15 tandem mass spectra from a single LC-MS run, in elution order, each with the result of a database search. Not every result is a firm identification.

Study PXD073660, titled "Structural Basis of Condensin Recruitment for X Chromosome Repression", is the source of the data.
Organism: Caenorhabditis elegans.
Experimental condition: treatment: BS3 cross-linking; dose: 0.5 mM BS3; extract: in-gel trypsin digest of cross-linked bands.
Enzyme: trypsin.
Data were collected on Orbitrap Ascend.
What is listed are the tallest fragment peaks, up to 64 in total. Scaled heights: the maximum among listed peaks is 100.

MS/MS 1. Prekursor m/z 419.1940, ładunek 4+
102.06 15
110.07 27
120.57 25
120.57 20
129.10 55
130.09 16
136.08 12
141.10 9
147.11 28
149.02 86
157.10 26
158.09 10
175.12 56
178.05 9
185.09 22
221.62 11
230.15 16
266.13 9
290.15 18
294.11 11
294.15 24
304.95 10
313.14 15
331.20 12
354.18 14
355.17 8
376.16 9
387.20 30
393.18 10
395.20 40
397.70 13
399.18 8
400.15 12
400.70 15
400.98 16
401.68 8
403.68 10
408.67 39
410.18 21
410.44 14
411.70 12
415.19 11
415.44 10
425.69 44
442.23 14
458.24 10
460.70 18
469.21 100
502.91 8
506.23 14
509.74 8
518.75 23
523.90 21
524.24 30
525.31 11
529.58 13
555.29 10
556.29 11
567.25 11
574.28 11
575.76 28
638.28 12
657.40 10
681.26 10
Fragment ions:
- 147.11: y1 +K
- 294.15: y2 +M[Oxidation]
- 395.20: y3 +T
- 524.24: y4 +E
- 638.28: y5 +N
- 529.58: y13+++
- 185.09: b2 +SP
- 411.70: b7++
- 469.21: b8++ +D
- 313.14: b8+++
- 518.75: b9++ +V
- 575.76: b10++ +N
- 129.10: y1-H2O
- 130.09: y1-NH3
- 230.15: y2-CH4SO
- 331.20: y3-CH4SO
- 506.23: y4-H2O
- 574.28: y5-CH4SO
- 460.70: b8-NH3++
- 509.74: b9-H2O++
- 567.25: b10-NH3++
- 157.10: a2
- 387.20: internal-NK[Carbamidomethyl]S
- 102.06: imm. E
- 110.07: imm. H
Peptide call: SPNK[Carbamidomethyl]SNHDVNETM[Oxidation]K (0.30); SPNKSNH[Carbamidomethyl]DVNETM[Oxidation]K (0.30); [Carbamidomethyl]-SPNKSNHDVNETM[Oxidation]K (0.10); another sequence or form (0.30)
The peaks do not settle the modification site.

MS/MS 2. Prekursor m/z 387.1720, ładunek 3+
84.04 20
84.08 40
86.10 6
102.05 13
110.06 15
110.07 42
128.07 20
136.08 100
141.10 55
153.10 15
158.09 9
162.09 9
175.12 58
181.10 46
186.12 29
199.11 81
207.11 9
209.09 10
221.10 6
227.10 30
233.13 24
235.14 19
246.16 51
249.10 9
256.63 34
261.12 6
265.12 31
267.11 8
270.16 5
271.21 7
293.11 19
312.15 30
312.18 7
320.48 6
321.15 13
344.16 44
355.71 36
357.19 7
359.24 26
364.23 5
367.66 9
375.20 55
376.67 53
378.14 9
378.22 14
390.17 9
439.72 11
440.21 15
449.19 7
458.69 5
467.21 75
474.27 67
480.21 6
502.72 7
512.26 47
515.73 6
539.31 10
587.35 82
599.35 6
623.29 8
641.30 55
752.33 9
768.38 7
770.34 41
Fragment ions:
- 175.12: y1 +R
- 246.16: y2 +A
- 375.20: y3 +E
- 512.26: y4 +H
- 256.63: y4++
- 641.30: y5 +E
- 321.15: y5++
- 770.34: y6 +E
- 467.21: y7++ +Y
- 502.72: y8++ +A
- 227.10: b2 +[Delta:H(2)C(2)]-EA
- 390.17: b3 +Y
- 158.09: y1-NH3
- 357.19: y3-H2O
- 623.29: y5-H2O
- 312.15: y5-H2O++
- 752.33: y6-H2O
- 376.67: y6-H2O++
- 458.69: y7-NH3++
- 209.09: b2-H2O
- 128.07: a1
- 199.11: a2
- 249.10: internal-EH-H2O
- 265.12: internal-YE-CO
- 267.11: internal-EH
- 293.11: internal-YE
- 84.04: imm. E-H2O
- 102.05: imm. E
- 110.07: imm. H
- 136.08: imm. Y
Peptide call: [Delta:H(2)C(2)]-EAYEEHEAR (0.90)
Intensity explained: 59%
Protein match: Chromosome condensation protein dpy-27 (dpy-27, P48996)
Residues: 1103-1111
Species: Caenorhabditis elegans

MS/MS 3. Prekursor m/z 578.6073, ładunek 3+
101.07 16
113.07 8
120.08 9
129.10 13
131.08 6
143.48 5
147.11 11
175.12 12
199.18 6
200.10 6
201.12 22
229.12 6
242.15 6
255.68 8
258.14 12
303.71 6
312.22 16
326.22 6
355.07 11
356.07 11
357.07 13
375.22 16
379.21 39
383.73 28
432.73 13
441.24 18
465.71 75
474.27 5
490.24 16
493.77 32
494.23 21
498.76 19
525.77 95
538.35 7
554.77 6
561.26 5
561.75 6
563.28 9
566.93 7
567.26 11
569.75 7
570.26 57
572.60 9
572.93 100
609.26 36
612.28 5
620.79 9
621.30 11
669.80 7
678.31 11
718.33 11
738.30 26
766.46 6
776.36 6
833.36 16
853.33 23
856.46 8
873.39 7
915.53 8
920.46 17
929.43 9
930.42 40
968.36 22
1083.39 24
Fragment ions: no assignments
Peptide call: unidentified

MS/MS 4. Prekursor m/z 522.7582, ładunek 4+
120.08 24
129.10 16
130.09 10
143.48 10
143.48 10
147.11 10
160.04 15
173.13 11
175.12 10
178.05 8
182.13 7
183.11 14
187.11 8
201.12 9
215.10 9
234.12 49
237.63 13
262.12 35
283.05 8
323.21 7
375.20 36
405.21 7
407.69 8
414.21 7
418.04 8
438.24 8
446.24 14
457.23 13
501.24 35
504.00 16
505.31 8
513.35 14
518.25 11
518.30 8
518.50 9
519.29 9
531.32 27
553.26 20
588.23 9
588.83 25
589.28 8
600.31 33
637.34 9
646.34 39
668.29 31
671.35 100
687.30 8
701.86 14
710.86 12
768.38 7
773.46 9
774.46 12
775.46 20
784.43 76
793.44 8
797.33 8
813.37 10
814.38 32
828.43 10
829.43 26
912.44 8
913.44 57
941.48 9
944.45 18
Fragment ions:
- 147.11: y1 +K
- 513.35: y4 +PLR
- 531.32: y9++
- 588.83: y10++ +D
- 646.34: y11++ +D
- 710.86: y12++ +E
- 768.38: y13++ +D
- 553.26: b5
- 668.29: b6 +D
- 797.33: b7 +E
- 129.10: y1-H2O
- 130.09: y1-NH3
- 637.34: y11-H2O++
- 701.86: y12-H2O++
- 323.21: b3-H2O
- 438.24: b4-H2O
- 518.25: precursor-H2O++++
- 518.50: precursor-NH3++++
- 120.08: imm. F
Peptide call: QVLDD[Dehydrated]DEDDGFRSTPLRK (0.15); QVLD[Dehydrated]DDEDDGFRSTPLRK (0.10); QVLDDDE[Dehydrated]DDGFRSTPLRK (0.05); another sequence or form (0.70)
The peaks do not settle the modification site.

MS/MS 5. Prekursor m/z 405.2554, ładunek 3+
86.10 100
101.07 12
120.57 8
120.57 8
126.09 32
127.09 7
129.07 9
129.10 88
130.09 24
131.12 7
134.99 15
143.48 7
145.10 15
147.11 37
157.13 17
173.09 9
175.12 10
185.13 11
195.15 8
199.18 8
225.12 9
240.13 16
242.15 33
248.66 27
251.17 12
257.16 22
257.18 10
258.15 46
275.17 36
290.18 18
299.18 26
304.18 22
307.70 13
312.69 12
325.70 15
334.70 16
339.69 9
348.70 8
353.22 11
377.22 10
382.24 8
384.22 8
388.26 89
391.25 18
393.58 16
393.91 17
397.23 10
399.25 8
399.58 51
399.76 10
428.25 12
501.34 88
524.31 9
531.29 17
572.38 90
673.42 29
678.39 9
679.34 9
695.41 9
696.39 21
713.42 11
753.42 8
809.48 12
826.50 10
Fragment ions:
- 147.11: y1 +K
- 275.17: y2 +Q
- 388.26: y3 +L
- 501.34: y4 +L
- 251.17: y4++
- 572.38: y5 +A
- 673.42: y6 +T
- 428.25: b3 +[Acetyl]-KKE
- 713.42: b6 +LTA
- 826.50: b7 +L
- 129.10: y1-H2O
- 130.09: y1-NH3
- 257.16: y2-H2O
- 258.15: y2-NH3
- 524.31: b4-NH3
- 312.69: b5-H2O++
- 695.41: b6-H2O
- 696.39: b6-NH3
- 348.70: b6-NH3++
- 809.48: b7-NH3
- 399.25: precursor-H2O+++
- 399.58: precursor-NH3+++
- 145.10: internal-TA-CO
- 157.13: internal-AL-CO
- 173.09: internal-TA
- 185.13: internal-AL
- 242.15: internal-LQ
- 86.10: imm. L/I
- 101.07: imm. Q
Peptide call: [Acetyl]-KKELTALLQK (0.40); KK[Acetyl]ELTALLQK (0.30); K[Acetyl]KELTALLQK (0.15); another sequence or form (0.15)
The peaks do not settle the modification site.
Protein match: Mitotic chromosome and X-chromosome-associated protein mix-1 (mix-1, Q09591)
Residues: 806-815
Species: Caenorhabditis elegans

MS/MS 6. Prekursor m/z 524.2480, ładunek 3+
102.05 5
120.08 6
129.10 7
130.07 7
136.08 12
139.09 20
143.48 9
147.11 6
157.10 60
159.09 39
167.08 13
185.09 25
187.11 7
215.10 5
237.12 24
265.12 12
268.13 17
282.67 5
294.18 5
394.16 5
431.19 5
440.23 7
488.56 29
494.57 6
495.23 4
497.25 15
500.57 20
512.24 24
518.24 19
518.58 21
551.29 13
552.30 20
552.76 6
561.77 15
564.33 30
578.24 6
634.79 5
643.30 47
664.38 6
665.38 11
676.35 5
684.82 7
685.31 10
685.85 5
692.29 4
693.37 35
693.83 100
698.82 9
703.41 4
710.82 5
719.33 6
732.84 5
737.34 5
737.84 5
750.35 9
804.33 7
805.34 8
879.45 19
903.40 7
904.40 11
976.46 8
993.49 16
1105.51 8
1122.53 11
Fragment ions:
- 147.11: y1 +K
- 294.18: y2 +F
- 564.33: y4 +NR
- 282.67: y4++
- 693.37: y5 +E
- 879.45: y6 +W
- 440.23: y6++
- 993.49: y7 +N
- 497.25: y7++
- 1122.53: y8 +E
- 561.77: y8++
- 643.30: y9++ +Y
- 693.83: y10++ +T
- 737.34: y11++ +S
- 185.09: b2 +[Delta:H(2)C(2)]-AS
- 578.24: b5 +TYE
- 692.29: b6 +N
- 129.10: y1-H2O
- 976.46: y7-NH3
- 1105.51: y8-NH3
- 552.76: y8-H2O++
- 634.79: y9-NH3++
- 684.82: y10-H2O++
- 685.31: y10-NH3++
- 167.08: b2-H2O
- 268.13: b3-H2O
- 431.19: b4-H2O
- 157.10: a2
- 518.24: precursor-H2O+++
- 237.12: internal-TY-CO
- 265.12: internal-TY
- 394.16: internal-TYE
- 102.05: imm. E
- 120.08: imm. F
- 136.08: imm. Y
- 159.09: imm. W
- 518.58: precursor-H2O+++ 13C
- 737.84: y11++ 13C
Peptide call: [Delta:H(2)C(2)]-ASTYENWENRFK (0.85); another sequence or form (0.15)
Intensity explained: 71%
Protein match: Condensin complex subunit 1 (dpy-28, Q9U2M1)
Residues: 97-108
Species: Caenorhabditis elegans

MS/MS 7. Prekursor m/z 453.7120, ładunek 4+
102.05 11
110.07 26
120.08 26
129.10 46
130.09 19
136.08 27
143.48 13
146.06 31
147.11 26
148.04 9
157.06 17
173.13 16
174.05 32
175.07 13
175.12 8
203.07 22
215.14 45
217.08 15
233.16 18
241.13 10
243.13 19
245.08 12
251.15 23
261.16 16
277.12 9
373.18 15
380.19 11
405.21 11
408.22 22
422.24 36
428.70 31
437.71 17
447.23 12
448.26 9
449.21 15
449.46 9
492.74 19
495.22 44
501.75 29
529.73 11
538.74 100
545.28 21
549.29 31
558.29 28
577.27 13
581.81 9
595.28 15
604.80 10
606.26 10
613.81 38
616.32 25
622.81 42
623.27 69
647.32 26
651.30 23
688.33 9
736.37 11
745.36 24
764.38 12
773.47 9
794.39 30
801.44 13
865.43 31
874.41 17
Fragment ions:
- 147.11: y1 +K
- 261.16: y2 +N
- 408.22: y3 +F
- 545.28: y4 +H
- 616.32: y5 +A
- 745.36: y6 +E
- 373.18: y6++
- 874.41: y7 +E
- 437.71: y7++
- 495.22: y8++ +D
- 538.74: y9++ +S
- 595.28: y10++ +L
- 405.21: b3 +KFE
- 623.27: b4 +W[Dioxidation]
- 736.37: b5 +L
- 129.10: y1-H2O
- 130.09: y1-NH3
- 428.70: y7-H2O++
- 529.73: y9-H2O++
- 606.26: b4-NH3
- 449.21: precursor-H2O++++
- 449.46: precursor-NH3++++
- 175.07: internal-SD-CO
- 203.07: internal-SD
- 217.08: internal-DE-CO
- 245.08: internal-DE
- 277.12: internal-FE
- 102.05: imm. E
- 110.07: imm. H
- 120.08: imm. F
Peptide call: KFEW[Dioxidation]LSDEEAHFNK (0.90)
Intensity explained: 50%
Protein match: Mitotic chromosome and X-chromosome-associated protein mix-1 (mix-1, Q09591)
Residues: 952-965
Species: Caenorhabditis elegans

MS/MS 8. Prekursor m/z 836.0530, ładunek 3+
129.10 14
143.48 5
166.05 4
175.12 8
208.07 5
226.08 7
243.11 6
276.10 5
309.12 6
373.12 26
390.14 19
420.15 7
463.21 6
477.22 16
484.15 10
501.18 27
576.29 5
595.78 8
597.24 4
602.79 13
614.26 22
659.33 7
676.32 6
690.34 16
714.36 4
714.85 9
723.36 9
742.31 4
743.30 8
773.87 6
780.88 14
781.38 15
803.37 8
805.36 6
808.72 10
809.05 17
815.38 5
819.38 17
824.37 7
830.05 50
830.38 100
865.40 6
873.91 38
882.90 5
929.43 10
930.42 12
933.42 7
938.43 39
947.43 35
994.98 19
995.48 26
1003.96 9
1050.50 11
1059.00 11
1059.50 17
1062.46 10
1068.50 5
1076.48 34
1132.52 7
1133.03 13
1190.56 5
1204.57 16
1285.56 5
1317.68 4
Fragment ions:
- 175.12: y1 +R
- 477.22: y3 +C[Propionamide]Q
- 576.29: y4 +V
- 690.34: y5 +N
- 819.38: y6 +E
- 947.43: y7 +Q
- 1076.48: y8 +E
- 1204.57: y9 +K
- 602.79: y9++
- 659.33: y10++ +L
- 723.36: y11++ +Q
- 780.88: y12++ +D
- 873.91: y13++ +W
- 938.43: y14++ +E
- 994.98: y15++ +L
- 1059.00: y16++ +Q
- 1132.52: y17++ +M[Oxidation]
- 243.11: b2 +QN
- 390.14: b3 +M[Oxidation]
- 929.43: y7-H2O
- 714.36: y11-H2O++
- 714.85: y11-NH3++
- 865.40: y13-NH3++
- 1050.50: y16-NH3++
- 226.08: b2-NH3
- 373.12: b3-NH3
- 501.18: b4-NH3
- 614.26: b5-NH3
- 742.31: b6-H2O
- 743.30: b6-NH3
- 1285.56: b10-NH3
- 830.05: precursor-H2O+++
- 830.38: precursor-NH3+++
- 276.10: internal-M[Oxidation]Q
- 781.38: y12++ 13C
- 995.48: y15++ 13C
- 1059.50: y16++ 13C
- 1133.03: y17++ 13C
Peptide call: QNM[Oxidation]QLEWDQLKEQENVC[Propionamide]QR (0.75); another sequence or form (0.25)

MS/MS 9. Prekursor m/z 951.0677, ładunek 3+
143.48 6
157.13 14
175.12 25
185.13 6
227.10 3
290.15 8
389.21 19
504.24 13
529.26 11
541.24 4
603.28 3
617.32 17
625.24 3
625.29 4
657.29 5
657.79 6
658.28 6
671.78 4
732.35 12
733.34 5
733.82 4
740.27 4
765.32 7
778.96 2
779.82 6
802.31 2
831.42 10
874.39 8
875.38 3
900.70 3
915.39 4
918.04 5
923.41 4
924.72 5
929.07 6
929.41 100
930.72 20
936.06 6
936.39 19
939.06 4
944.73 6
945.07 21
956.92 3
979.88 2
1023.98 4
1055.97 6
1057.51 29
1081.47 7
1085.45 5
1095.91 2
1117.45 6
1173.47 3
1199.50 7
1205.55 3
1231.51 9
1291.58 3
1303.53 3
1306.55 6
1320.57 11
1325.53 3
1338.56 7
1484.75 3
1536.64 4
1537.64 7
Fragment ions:
- 175.12: y1 +R
- 290.15: y2 +D
- 389.21: y3 +V
- 504.24: y4 +D
- 617.32: y5 +L
- 732.35: y6 +D
- 831.42: y7 +V
- 1081.47: y9 +PE[Cation:Al]
- 541.24: y9++
- 185.13: b2 +AL
- 874.39: b8
- 1205.55: b11 +PYA
- 603.28: b11++
- 1320.57: b12 +D
- 1536.64: b14 +TD
- 1173.47: y20-H2O++
- 157.13: a2
- 945.07: precursor-H2O+++
- 1537.64: b14 13C
Peptide call: ALTSDDDRPYADTDSM[Oxidation]PEVDLDVDR with an aluminium ion in place of three protons (+23.958 Da); the site is not settled (0.90)
Protein match: Chromosome condensation protein dpy-27 (dpy-27, P48996)
Residues: 8-32
Species: Caenorhabditis elegans

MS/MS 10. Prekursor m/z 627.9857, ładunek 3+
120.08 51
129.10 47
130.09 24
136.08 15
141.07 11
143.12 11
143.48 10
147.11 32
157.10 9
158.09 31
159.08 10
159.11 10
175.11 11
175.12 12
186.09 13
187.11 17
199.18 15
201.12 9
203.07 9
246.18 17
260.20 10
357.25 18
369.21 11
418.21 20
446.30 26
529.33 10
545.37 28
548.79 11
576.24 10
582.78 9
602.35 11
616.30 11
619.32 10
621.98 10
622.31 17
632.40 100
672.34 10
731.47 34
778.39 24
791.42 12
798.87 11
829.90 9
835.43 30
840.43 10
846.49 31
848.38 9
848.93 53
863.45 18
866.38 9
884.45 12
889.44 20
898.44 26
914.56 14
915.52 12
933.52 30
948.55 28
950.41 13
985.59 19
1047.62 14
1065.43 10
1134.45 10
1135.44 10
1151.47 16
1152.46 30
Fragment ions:
- 147.11: y1 +K
- 246.18: y2 +V
- 446.30: y4 +SL
- 545.37: y5 +V
- 632.40: y6 +S
- 731.47: y7 +V
- 846.49: y8 +D
- 933.52: y9 +S
- 791.42: y14++
- 848.93: y15++ +D
- 884.45: y16++ +A
- 186.09: b2 +NA
- 866.38: b7
- 1151.47: b10 +T[Dehydrated]SD
- 576.24: b10++
- 129.10: y1-H2O
- 130.09: y1-NH3
- 915.52: y9-H2O
- 1134.45: b10-NH3
- 158.09: a2
- 621.98: precursor-H2O+++
- 622.31: precursor-NH3+++
- 159.11: internal-VS-CO
- 187.11: internal-VS
- 201.12: internal-SL
- 203.07: internal-SD
- 120.08: imm. F
Peptide call: NADDRFFT[Dehydrated]SDVSVSLVK (0.65); NADD[Dehydrated]RFFTSDVSVSLVK (0.10); NADDRFFTS[Dehydrated]DVSVSLVK (0.10); another sequence or form (0.15)
The peaks do not settle the modification site.
Protein match: Condensin complex subunit dpy-26 (dpy-26, G5EGE9)
Residues: 309-325
Species: Caenorhabditis elegans

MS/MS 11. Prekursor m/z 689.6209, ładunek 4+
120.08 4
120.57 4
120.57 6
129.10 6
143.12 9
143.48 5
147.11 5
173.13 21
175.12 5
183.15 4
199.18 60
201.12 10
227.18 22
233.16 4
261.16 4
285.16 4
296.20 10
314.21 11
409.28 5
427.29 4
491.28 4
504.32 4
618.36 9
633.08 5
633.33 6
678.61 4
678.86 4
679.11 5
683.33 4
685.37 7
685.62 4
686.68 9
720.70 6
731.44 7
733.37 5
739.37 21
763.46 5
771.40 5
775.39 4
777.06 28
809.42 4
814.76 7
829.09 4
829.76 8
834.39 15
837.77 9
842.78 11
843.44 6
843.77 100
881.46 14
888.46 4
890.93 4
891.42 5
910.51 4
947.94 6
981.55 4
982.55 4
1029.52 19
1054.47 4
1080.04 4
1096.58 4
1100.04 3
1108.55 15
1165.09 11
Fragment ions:
- 147.11: y1 +K
- 504.32: y4 +PLF
- 910.51: y7 +YSR
- 981.55: y8 +A
- 491.28: y8++
- 1096.58: y9 +D
- 1029.52: y17++
- 686.68: y17+++
- 1080.04: y18++ +T
- 1108.55: y19++ +G
- 739.37: y19+++
- 1165.09: y20++ +L
- 777.06: y20+++
- 814.76: y21+++ +I
- 843.77: y22+++ +S
- 633.08: y22++++
- 881.46: y23+++ +I
- 227.18: b2 +II
- 314.21: b3 +S
- 427.29: b4 +I
- 129.10: y1-H2O
- 1100.04: y19-NH3++
- 296.20: b3-H2O
- 409.28: b4-H2O
- 199.18: a2
- 685.37: precursor-NH3++++
- 173.13: internal-IS-CO
- 201.12: internal-IS
- 233.16: internal-LF-CO
- 261.16: internal-LF
- 120.08: imm. F
- 633.33: y22++++ 13C
- 685.62: precursor-NH3++++ 13C
- 982.55: y8 13C
Peptide call: IISILGTPTKLENEQDAYSRPLFK with a sodium ion in place of a proton (+21.982 Da); the site is not settled (0.90)
Protein match: Condensin complex subunit 1 (dpy-28, Q9U2M1)
Residues: 895-918
Species: Caenorhabditis elegans

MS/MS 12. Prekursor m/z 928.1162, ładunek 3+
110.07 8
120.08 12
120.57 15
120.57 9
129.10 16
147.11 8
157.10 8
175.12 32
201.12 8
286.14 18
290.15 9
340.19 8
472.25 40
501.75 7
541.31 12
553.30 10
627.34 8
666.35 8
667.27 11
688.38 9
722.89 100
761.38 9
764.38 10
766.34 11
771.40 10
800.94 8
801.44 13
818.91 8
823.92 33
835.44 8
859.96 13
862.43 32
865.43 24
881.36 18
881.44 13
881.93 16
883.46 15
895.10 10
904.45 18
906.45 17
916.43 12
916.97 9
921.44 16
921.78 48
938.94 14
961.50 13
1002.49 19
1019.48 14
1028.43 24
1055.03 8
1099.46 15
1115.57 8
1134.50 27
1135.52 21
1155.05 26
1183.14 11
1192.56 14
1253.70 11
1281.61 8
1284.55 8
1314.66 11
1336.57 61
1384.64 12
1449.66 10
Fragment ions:
- 147.11: y1 +K
- 764.38: y6
- 865.43: y7 +T
- 1002.49: y8 +H
- 501.75: y8++
- 1115.57: y9 +I
- 771.40: y13++
- 835.44: y14++ +K
- 916.97: y15++ +Y
- 1055.03: y17++ +FE
- 1192.56: y19++ +N[Deamidated]C[Carbamidomethyl]
- 157.10: b2 +VG
- 286.14: b3 +E
- 801.44: y7-CH4SO
- 129.10: a2
- 110.07: imm. H
- 120.08: imm. F
Peptide call: VGELN[Deamidated]C[Carbamidomethyl]FEYKSPLEIHTIEDM[Oxidation]IK (0.95)
Intensity explained: 19%
Protein match: Condensin complex subunit dpy-26 (dpy-26, G5EGE9)
Residues: 67-89
Species: Caenorhabditis elegans

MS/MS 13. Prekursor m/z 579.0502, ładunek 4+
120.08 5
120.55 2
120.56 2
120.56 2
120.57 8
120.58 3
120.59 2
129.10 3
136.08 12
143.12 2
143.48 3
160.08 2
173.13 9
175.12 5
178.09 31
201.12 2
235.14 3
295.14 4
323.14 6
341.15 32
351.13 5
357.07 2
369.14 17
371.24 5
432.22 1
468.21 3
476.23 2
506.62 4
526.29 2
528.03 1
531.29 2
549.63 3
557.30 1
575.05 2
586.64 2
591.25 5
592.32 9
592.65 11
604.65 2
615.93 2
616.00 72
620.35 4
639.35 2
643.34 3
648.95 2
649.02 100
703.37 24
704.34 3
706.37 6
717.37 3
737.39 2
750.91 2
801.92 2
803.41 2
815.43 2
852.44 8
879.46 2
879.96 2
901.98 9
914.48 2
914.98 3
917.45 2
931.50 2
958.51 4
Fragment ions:
- 175.12: y1 +R
- 371.24: y6++
- 506.62: y12+++
- 549.63: y13+++ +E
- 592.32: y14+++ +Q
- 616.00: y15+++ +A
- 649.02: y16+++ +V
- 703.37: y17+++ +Y
- 369.14: b2 +[Acetyl]-YY
- 468.21: b3 +V
- 620.35: y10-NH3++
- 750.91: y12-NH3++
- 815.43: y13-NH3++
- 879.46: y14-NH3++
- 914.48: y15-H2O++
- 914.98: y15-NH3++
- 351.13: b2-H2O
- 178.09: a1
- 341.15: a2
- 173.13: internal-SL-CO
- 201.12: internal-SL
- 120.08: imm. F
- 136.08: imm. Y
- 592.65: y14+++ 13C
- 879.96: y14-NH3++ 13C
Peptide call: [Acetyl]-YYVAQENFPFRDRIPSLR (0.35); another sequence or form (0.65)

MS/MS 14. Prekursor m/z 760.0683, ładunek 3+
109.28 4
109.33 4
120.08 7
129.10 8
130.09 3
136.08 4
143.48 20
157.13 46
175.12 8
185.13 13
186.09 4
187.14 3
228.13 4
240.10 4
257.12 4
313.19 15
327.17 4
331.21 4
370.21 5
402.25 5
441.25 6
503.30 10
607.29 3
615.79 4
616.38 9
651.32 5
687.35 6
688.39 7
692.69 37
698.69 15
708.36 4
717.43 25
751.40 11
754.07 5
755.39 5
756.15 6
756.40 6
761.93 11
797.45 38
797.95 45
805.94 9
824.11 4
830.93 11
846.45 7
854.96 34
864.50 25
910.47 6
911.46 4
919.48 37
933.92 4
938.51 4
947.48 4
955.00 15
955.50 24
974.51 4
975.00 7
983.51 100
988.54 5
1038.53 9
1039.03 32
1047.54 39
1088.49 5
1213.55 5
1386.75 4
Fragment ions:
- 175.12: y1 +R
- 331.21: y3 +GV
- 402.25: y4 +A
- 503.30: y5 +T
- 616.38: y6 +L
- 717.43: y7 +T
- 864.50: y8 +F
- 688.39: y12++
- 761.93: y13++ +F
- 797.45: y14++ +A
- 854.96: y15++ +N[Deamidated]
- 919.48: y16++ +E
- 955.00: y17++ +A
- 983.51: y18++ +G
- 1047.54: y19++ +Q
- 698.69: y19+++
- 185.13: b2 +AI
- 313.19: b3 +Q
- 370.21: b4 +G
- 441.25: b5 +A
- 651.32: b12++
- 974.51: b18++
- 846.45: y15-NH3++
- 910.47: y16-H2O++
- 975.00: y18-NH3++
- 1038.53: y19-H2O++
- 1039.03: y19-NH3++
- 157.13: a2
- 754.07: precursor-H2O+++
- 186.09: internal-QG
- 228.13: internal-NL
- 257.12: internal-QGA
- 120.08: imm. F
- 797.95: y14++ 13C
- 955.50: y17++ 13C
Peptide call: AIQGAEN[Deamidated]AFRQNLFTLTAGVR (0.98)
Intensity explained: 76%
Protein match: Condensin complex subunit 1 (dpy-28, Q9U2M1)
Residues: 532-552
Species: Caenorhabditis elegans

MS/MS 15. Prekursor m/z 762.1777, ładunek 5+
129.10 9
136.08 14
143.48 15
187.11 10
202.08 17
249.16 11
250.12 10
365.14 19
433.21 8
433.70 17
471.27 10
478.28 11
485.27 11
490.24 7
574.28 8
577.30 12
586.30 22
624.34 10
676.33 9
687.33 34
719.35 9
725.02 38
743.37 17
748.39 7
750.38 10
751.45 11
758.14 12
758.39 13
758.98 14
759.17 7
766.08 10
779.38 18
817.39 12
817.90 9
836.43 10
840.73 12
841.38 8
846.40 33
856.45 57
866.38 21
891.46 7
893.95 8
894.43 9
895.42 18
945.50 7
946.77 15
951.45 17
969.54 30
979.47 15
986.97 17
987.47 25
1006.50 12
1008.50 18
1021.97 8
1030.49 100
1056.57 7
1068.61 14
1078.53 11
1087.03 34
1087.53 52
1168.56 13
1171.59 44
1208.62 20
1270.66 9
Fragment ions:
- 478.28: y3 +W[Trp->Kynurenin]LR
- 891.46: y7
- 1006.50: y8 +D
- 624.34: y10++ +LK
- 750.38: y12++ +HD
- 836.43: y14++ +TA
- 951.45: y16++ +DD
- 986.97: y17++ +A
- 1030.49: y18++ +S
- 687.33: y18+++
- 1087.03: y19++ +I
- 725.02: y19+++
- 1168.56: y20++ +Y
- 779.38: y20+++
- 817.39: y21+++ +N
- 846.40: y22+++ +S
- 946.77: y25+++ +SDV
- 743.37: b7
- 856.45: b8 +L
- 969.54: b9 +L
- 485.27: b9++
- 1056.57: b10 +S
- 1171.59: b11 +D
- 586.30: b11++
- 1270.66: b12 +V
- 817.90: b15++ +SNY
- 1021.97: y18-NH3++
- 577.30: b11-H2O++
- 187.11: internal-VS
- 202.08: internal-SN
- 365.14: internal-SNY
- 136.08: imm. Y
- 987.47: y17++ 13C
- 1087.53: y19++ 13C
Peptide call: ATDLRADLLSDVSNYISADDTAHDLKDANIDW[Trp->Kynurenin]LR (0.85); another sequence or form (0.15)
Intensity explained: 68%
Protein match: Condensin complex subunit dpy-26 (dpy-26, G5EGE9)
Residues: 230-263
Species: Caenorhabditis elegans